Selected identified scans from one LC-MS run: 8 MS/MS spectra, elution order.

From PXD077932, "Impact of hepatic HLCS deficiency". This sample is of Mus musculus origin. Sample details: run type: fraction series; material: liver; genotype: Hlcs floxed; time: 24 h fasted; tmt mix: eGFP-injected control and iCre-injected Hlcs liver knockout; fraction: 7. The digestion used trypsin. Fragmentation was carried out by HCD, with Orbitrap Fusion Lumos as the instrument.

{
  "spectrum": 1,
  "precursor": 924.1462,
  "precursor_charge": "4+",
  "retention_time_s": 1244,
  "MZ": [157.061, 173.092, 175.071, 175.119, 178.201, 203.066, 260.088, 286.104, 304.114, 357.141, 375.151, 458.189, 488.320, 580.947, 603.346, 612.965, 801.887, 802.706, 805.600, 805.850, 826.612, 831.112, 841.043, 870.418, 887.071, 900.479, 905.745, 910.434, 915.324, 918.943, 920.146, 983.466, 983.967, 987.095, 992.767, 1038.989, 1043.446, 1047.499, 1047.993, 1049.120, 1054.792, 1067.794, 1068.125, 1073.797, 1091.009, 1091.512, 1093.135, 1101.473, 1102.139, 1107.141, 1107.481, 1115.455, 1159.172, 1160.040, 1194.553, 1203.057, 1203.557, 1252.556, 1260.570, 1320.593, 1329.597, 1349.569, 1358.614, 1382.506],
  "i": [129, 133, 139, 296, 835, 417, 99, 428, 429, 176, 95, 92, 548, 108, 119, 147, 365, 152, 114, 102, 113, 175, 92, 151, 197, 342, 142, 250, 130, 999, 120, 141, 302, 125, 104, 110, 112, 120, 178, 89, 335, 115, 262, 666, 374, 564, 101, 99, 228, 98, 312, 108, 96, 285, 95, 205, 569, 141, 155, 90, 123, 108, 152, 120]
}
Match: SDTATGGEC(+57.02)TGHDSHSQEPHGC(+57.02)SNQRPAEDLTVR
Estimated confidence: strong
Calculated monoisotopic mass: 3692.5564 Da
Explained intensity: 59%
Labelled peaks: 173.092 = internal-TA | 175.071 = a2 | 175.119 = y1 | 203.066 = b2 | 286.104 = b3-H2O | 304.114 = b3 | 357.141 = b4-H2O | 375.151 = b4 | 458.189 = b5-H2O | 488.320 = y4 | 603.346 = y5 | 612.965 = y16^3 | 801.887 = y14^2 | 870.418 = y15^2 | 900.479 = y8 | 910.434 = y16-NH3^2 | 918.943 = y16^2 | 983.466 = y17^2 | 983.967 = y17^2+i | 1038.989 = y18-NH3^2 | 1047.499 = y18^2 | 1047.993 = y18^2+i | 1091.009 = y19^2 | 1091.512 = y19^2+i | 1107.141 = y30^3 | 1107.481 = y30^3+i | 1194.553 = y21-NH3^2 | 1203.057 = y21^2 | 1203.557 = y21^2+i | 1260.570 = y22^2 | 1320.593 = y23-NH3^2

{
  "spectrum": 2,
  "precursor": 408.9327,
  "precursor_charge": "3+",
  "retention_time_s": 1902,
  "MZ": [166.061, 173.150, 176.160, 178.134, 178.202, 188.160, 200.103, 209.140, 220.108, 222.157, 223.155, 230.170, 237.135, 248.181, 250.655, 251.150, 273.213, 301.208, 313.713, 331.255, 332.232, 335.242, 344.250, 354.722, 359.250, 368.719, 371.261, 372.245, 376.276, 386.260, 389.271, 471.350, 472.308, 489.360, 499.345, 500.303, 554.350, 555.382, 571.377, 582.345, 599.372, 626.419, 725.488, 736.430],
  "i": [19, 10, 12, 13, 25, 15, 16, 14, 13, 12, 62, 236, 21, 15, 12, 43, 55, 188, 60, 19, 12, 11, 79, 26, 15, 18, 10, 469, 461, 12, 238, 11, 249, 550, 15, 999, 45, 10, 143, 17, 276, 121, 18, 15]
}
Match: (+229.16)-AAQVHLK(+229.16)
Estimated confidence: very strong
Calculated monoisotopic mass: 1223.7756 Da
Explained intensity: 88%
Labelled peaks: 200.103 = internal-AQ | 209.140 = internal-VH-CO | 223.155 = internal-HL-CO | 230.170 = intact tag | 237.135 = internal-VH | 251.150 = internal-HL | 273.213 = a1 | 301.208 = b1 | 313.713 = y3^2 | 344.250 = a2 | 359.250 = y1-NH3 | 368.719 = b5^2 | 372.245 = b2 | 376.276 = y1 | 471.350 = y2-H2O | 472.308 = a3 | 489.360 = y2 | 500.303 = b3 | 571.377 = a4 | 582.345 = b4-NH3 | 599.372 = b4 | 626.419 = y3 | 725.488 = y4 | 736.430 = b5

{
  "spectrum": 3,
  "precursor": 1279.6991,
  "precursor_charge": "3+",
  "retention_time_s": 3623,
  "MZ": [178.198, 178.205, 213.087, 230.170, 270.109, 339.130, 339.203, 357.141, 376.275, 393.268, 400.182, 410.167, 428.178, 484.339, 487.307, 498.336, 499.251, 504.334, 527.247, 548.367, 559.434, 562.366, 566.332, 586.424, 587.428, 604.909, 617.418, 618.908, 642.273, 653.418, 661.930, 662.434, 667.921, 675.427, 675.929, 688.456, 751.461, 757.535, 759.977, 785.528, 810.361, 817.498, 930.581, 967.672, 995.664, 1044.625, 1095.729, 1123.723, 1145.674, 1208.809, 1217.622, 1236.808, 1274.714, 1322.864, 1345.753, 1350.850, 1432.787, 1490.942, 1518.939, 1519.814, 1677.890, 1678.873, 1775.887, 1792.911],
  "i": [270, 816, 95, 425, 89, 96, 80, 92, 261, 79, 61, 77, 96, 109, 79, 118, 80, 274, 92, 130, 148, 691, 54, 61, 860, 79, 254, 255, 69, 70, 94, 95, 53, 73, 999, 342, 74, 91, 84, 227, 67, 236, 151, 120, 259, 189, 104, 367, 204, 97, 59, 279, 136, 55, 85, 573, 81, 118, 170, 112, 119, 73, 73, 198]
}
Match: (+229.16)-K(+229.16)PTPIQLNPAPDGSAVN(+0.98)GTSSAETNLEALQK(+229.16)
Estimated confidence: strong
Calculated monoisotopic mass: 3836.0776 Da
Explained intensity: 80%
Labelled peaks: 213.087 = internal-PD | 230.170 = intact tag | 270.109 = internal-PDG | 339.203 = internal-PIQ | 357.141 = internal-PDGS | 376.275 = y1 | 393.268 = b3^2 | 428.178 = internal-PDGSA | 487.307 = y2-NH3 | 498.336 = b5^2 | 504.334 = y2 | 527.247 = internal-PDGSAV | 559.434 = a1 | 562.366 = b6^2 | 566.332 = internal-PIQLN | 587.428 = b1 | 617.418 = y3 | 618.908 = b7^2 | 675.929 = b8^2 | 688.456 = y4 | 751.461 = b10-NH3^2 | 757.535 = a3 | 759.977 = b10^2 | 785.528 = b3 | 817.498 = y5 | 930.581 = y6 | 967.672 = a5 | 995.664 = b5 | 1044.625 = y7 | 1095.729 = a6 | 1123.723 = b6 | 1145.674 = y8 | 1208.809 = a7 | 1236.808 = b7 | 1274.714 = y9 | 1322.864 = a8 | 1345.753 = y10 | 1350.850 = b8 | 1432.787 = y11 | 1490.942 = a10 | 1518.939 = b10 | 1519.814 = y12 | 1677.890 = y14 | 1775.887 = y15-NH3 | 1792.911 = y15

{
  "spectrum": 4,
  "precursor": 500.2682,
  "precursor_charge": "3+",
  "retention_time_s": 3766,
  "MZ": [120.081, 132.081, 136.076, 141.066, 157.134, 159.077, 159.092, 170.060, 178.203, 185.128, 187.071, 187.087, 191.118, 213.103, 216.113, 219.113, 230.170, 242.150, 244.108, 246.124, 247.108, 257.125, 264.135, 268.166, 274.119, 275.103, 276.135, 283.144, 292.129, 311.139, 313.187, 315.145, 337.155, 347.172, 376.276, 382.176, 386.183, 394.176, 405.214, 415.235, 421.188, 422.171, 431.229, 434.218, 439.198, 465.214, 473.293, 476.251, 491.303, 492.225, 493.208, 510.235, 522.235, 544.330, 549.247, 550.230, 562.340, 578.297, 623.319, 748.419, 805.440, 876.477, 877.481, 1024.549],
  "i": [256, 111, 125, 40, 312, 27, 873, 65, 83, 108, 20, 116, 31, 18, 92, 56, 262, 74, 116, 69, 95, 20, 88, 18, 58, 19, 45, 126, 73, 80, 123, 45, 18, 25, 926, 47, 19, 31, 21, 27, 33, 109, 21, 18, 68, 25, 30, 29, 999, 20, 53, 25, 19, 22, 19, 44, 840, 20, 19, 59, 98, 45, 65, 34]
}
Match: ALQYFAGWADK(+229.16)
Estimated confidence: very strong
Calculated monoisotopic mass: 1497.7819 Da
Explained intensity: 83%
Labelled peaks: 120.081 = Imm-F | 136.076 = Imm-Y | 157.134 = a2 | 159.077 = internal-AD-CO | 159.092 = Imm-W | 185.128 = b2 | 187.071 = internal-AD | 191.118 = internal-FA-CO | 216.113 = internal-GW-CO | 219.113 = internal-FA | 230.170 = intact tag | 242.150 = internal-LQ | 244.108 = internal-GW | 264.135 = internal-QY-CO | 276.135 = internal-FAG | 283.144 = internal-YF-CO | 292.129 = internal-QY | 311.139 = internal-YF | 313.187 = b3 | 315.145 = internal-AGW | 376.276 = y1 | 382.176 = internal-YFA | 386.183 = internal-AGWA | 405.214 = internal-LQY | 439.198 = internal-QYF | 473.293 = y2-H2O | 476.251 = b4 | 491.303 = y2 | 510.235 = internal-QYFA | 544.330 = y3-H2O | 562.340 = y3 | 623.319 = b5 | 748.419 = y4 | 805.440 = y5 | 876.477 = y6

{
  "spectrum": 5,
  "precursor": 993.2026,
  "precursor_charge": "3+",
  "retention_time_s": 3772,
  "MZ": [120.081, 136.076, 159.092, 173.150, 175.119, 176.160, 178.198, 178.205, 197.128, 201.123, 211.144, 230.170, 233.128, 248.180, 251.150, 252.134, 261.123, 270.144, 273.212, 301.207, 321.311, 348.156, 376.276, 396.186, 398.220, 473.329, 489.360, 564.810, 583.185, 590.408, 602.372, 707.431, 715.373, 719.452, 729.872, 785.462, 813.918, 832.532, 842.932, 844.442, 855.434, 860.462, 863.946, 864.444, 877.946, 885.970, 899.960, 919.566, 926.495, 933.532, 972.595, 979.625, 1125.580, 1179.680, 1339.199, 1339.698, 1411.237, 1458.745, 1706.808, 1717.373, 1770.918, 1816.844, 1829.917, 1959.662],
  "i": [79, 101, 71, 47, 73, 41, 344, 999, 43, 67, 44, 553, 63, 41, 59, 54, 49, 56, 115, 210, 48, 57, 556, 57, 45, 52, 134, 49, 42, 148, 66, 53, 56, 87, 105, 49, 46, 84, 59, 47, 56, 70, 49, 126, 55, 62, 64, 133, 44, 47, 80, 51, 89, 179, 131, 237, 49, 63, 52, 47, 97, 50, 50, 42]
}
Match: (+229.16)-APPYREPSWGSPATAPYSLETLK(+229.16) isolated at M+1
Estimated confidence: strong
Calculated monoisotopic mass: 2975.5799 Da
Explained intensity: 41%
Labelled peaks: 136.076 = Imm-Y | 159.092 = Imm-W | 230.170 = intact tag | 252.134 = internal-PAT-H2O | 270.144 = internal-PAT | 273.212 = a1 | 301.207 = b1 | 348.156 = internal-PYS | 376.276 = y1 | 489.360 = y2 | 590.408 = y3 | 719.452 = y4 | 832.532 = y5 | 855.434 = b14-NH3^2 | 863.946 = b14^2 | 864.444 = b14^2+i | 919.566 = y6 | 926.495 = b6-NH3 | 1179.680 = y8

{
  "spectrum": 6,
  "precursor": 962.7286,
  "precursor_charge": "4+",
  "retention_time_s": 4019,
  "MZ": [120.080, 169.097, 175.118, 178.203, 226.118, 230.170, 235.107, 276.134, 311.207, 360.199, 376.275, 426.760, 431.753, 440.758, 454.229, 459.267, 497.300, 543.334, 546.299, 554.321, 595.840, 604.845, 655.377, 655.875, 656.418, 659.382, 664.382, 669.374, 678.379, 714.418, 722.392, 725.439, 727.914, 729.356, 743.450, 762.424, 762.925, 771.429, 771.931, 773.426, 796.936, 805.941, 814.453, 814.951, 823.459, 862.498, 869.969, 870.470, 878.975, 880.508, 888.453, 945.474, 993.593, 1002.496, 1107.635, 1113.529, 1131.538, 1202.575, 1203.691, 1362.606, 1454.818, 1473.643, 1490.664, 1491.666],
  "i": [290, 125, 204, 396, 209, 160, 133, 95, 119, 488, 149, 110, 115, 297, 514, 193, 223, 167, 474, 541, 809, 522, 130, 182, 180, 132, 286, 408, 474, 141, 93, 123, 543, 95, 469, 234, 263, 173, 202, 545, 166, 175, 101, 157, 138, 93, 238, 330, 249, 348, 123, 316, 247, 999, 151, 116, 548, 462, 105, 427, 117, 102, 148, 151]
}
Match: (+229.16)-ALELSHLNTFVSSQPAGLDFQC(+57.02)AEGGDNLSVGQR isolated at M+1
Estimated confidence: very strong
Calculated monoisotopic mass: 3845.8846 Da
Explained intensity: 86%
Labelled peaks: 120.080 = Imm-F | 169.097 = internal-PA | 175.118 = y1 | 226.118 = internal-QP | 230.170 = intact tag | 276.134 = internal-FQ | 360.199 = y3 | 431.753 = b6-H2O^2 | 440.758 = b6^2 | 454.229 = internal-PAGLD | 459.267 = y4 | 497.300 = b7^2 | 543.334 = b3 | 546.299 = y5 | 554.321 = b8^2 | 595.840 = b9-H2O^2 | 604.845 = b9^2 | 656.418 = b4 | 659.382 = y6 | 669.374 = b10-H2O^2 | 678.379 = b10^2 | 725.439 = b5-H2O | 727.914 = b11^2 | 743.450 = b5 | 762.424 = b12-H2O^2 | 762.925 = b12-H2O^2+i | 771.429 = b12^2 | 771.931 = b12^2+i | 773.426 = y7 | 805.941 = b13-H2O^2 | 814.951 = b13^2 | 862.498 = b6-H2O | 869.969 = b14-H2O^2 | 870.470 = b14-H2O^2+i | 878.975 = b14^2 | 880.508 = b6 | 888.453 = y8 | 945.474 = y9 | 993.593 = b7 | 1002.496 = y10 | 1107.635 = b8 | 1113.529 = y11-H2O | 1131.538 = y11 | 1202.575 = y12 | 1362.606 = y13 | 1454.818 = b11 | 1473.643 = y14-NH3 | 1490.664 = y14 | 1491.666 = y14+i

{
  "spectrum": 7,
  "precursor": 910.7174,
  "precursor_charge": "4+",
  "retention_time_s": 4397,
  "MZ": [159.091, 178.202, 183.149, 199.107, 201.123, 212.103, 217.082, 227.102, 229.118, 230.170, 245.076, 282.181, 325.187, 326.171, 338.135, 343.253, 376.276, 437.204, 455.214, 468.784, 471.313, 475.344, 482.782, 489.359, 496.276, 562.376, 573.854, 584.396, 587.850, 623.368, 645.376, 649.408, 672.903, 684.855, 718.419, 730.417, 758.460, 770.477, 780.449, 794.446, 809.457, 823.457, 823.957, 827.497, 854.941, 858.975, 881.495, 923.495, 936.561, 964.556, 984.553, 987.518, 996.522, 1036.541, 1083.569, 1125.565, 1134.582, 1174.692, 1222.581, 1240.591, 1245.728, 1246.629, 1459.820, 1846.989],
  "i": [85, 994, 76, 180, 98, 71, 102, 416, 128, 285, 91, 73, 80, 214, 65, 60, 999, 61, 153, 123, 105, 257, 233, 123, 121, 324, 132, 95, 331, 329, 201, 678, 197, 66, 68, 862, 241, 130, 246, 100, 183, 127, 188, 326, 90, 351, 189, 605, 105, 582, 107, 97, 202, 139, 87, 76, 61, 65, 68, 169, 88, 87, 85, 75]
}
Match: (+229.16)-IQLWGHPIAVDWAEPEVEVDEDTMSSVK(+229.16) isolated at M+1
Estimated confidence: very strong
Calculated monoisotopic mass: 3637.8380 Da
Explained intensity: 76%
Labelled peaks: 159.091 = Imm-W | 199.107 = internal-EP-CO | 201.123 = internal-EV-CO | 217.082 = internal-DT | 227.102 = internal-EP | 229.118 = internal-EV | 230.170 = intact tag | 245.076 = internal-DE | 282.181 = internal-PIA | 326.171 = internal-PEV | 343.253 = b1 | 376.276 = y1 | 455.214 = internal-EPEV | 471.313 = b2 | 475.344 = y2 | 482.782 = b6^2 | 496.276 = internal-PIAVD | 562.376 = y3 | 584.396 = b3 | 587.850 = b8^2 | 623.368 = b9^2 | 649.408 = y4 | 672.903 = b10^2 | 730.417 = b11^2 | 770.477 = b4 | 780.449 = y5 | 823.457 = b12^2 | 823.957 = b12^2+i | 827.497 = b5 | 858.975 = b13^2 | 881.495 = y6 | 923.495 = b14^2 | 936.561 = a6 | 964.556 = b6 | 996.522 = y7 | 1036.541 = b16^2 | 1125.565 = y8 | 1174.692 = b8 | 1222.581 = y9-H2O | 1240.591 = y9 | 1245.728 = b9 | 1459.820 = b11

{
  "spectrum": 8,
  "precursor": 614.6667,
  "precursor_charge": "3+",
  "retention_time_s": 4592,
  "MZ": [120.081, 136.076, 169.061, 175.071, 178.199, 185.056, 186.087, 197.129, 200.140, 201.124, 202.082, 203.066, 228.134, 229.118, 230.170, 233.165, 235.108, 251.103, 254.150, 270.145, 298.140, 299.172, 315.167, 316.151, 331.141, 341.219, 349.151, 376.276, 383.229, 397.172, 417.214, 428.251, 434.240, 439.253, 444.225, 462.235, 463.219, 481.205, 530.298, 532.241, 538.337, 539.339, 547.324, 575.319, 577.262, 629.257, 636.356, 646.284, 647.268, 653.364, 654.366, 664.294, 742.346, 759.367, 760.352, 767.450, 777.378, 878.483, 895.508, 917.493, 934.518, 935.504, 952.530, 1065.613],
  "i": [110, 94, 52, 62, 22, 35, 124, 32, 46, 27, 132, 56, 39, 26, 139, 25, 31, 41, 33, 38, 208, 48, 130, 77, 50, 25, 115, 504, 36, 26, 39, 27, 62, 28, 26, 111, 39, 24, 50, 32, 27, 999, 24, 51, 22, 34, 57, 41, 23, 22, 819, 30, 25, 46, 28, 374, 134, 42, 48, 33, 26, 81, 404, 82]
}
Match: DSIFSNLIGQLDYK(+229.16)
Estimated confidence: very strong
Calculated monoisotopic mass: 1840.9774 Da
Explained intensity: 88%
Labelled peaks: 120.081 = Imm-F | 136.076 = Imm-Y | 175.071 = a2 | 185.056 = b2-H2O | 186.087 = internal-GQ | 200.140 = internal-NL-CO | 201.124 = internal-SI | 202.082 = internal-SN | 203.066 = b2 | 228.134 = internal-NL | 229.118 = internal-LD | 230.170 = intact tag | 235.108 = internal-FS | 298.140 = b3-H2O | 299.172 = internal-IGQ | 315.167 = internal-SNL | 316.151 = b3 | 331.141 = internal-FSN-H2O | 341.219 = internal-NLI | 349.151 = internal-FSN | 376.276 = y1 | 428.251 = internal-SNLI | 439.253 = y5-H2O^2 | 462.235 = internal-IFSN | 463.219 = b4 | 532.241 = b5-H2O | 539.339 = y2 | 636.356 = y3-H2O | 646.284 = b6-H2O | 647.268 = b6-NH3 | 654.366 = y3 | 664.294 = b6 | 759.367 = b7-H2O | 760.352 = b7-NH3 | 767.450 = y4 | 777.378 = b7 | 878.483 = y5-NH3 | 895.508 = y5 | 934.518 = y6-H2O | 935.504 = y6-NH3 | 952.530 = y6 | 1065.613 = y7